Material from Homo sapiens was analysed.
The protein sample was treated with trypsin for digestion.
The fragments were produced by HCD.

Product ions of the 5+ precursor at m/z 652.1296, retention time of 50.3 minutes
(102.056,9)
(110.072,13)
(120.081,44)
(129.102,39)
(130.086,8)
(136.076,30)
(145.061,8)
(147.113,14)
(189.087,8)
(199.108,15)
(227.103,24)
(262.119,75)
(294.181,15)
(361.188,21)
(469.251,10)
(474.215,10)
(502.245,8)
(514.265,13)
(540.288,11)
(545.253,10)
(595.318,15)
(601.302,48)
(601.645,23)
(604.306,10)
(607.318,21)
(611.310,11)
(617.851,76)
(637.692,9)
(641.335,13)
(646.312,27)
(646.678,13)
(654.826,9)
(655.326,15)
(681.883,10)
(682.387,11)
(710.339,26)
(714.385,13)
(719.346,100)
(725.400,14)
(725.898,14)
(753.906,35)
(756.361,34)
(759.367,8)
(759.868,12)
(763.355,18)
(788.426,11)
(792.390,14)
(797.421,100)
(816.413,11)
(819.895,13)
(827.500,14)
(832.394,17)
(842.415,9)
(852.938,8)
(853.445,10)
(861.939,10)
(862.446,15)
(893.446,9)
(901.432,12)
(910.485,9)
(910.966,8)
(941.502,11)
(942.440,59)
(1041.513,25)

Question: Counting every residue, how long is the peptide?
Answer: Length: 30 residues.

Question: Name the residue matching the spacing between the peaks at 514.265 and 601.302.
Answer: Here the gap is 87.037, a match for serine (S) with its residue mass of 87.032.

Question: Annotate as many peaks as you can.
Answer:
y_1 +K 147.113
y_2 +F 294.181
y_4 +GY 514.265
y_5 +S 601.302
y_6 +L 714.385
y_11²⁺ 617.851
y_12²⁺ +Q 681.883
y_13²⁺ +S 725.400
y_14²⁺ +G 753.906
y_15²⁺ +S 797.421
y_16²⁺ +E 861.939
y_17²⁺ +P 910.485
y_17³⁺ 607.318
b_4 474.215
b_5 +A 545.253
b_6 +T 646.312
b_8 +PV 842.415
b_9 +V 941.502
b_11²⁺ +HE 604.306
b_12²⁺ +T 654.826
b_13²⁺ +E 719.346
b_15²⁺ +PE 832.394
b_21³⁺ 759.367
y_1-H2O 129.102
y_1-NH3 130.086
y_15-H2O²⁺ 788.426
y_16-H2O²⁺ 852.938
y_16-NH3²⁺ 853.445
b_13-H2O²⁺ 710.339
a_2 189.087
int SG 145.061
int TP 199.108
int EP 227.103
int SQPR 469.251
imm. E 102.056
imm. H 110.072
imm. F 120.081
imm. Y 136.076
y_12²⁺ iso1 682.387
y_13²⁺ iso1 725.898
y_16²⁺ iso1 862.446

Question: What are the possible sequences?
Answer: SEKEATPVVHETEPESGSQPRPAVLSGYFK [99%]

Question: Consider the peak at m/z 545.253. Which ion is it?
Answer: It is b_5 at m/z 545.253: the first 5 residues (SEKEA), charge 1+.

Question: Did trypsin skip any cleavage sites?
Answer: The count is 1, after K3.

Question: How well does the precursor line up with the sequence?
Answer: The mass error is +2.1 ppm, as the calculated m/z is 652.1282.

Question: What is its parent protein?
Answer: Protein PRRC2C (PRRC2C, Q9Y520), residues 636 to 665.